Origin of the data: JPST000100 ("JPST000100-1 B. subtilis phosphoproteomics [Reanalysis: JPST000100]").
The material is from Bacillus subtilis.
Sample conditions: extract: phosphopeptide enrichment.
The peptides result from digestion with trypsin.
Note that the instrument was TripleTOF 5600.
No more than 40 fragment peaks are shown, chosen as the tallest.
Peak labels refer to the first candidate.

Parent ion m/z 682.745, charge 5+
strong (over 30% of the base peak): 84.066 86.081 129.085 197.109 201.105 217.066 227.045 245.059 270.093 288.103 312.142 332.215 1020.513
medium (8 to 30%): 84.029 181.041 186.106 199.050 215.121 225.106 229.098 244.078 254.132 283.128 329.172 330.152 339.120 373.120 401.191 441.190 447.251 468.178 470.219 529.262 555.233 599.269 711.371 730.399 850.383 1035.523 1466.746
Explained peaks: no ion series assigned
Candidate: unassigned
Precursor neutral mass: 3408.689 Da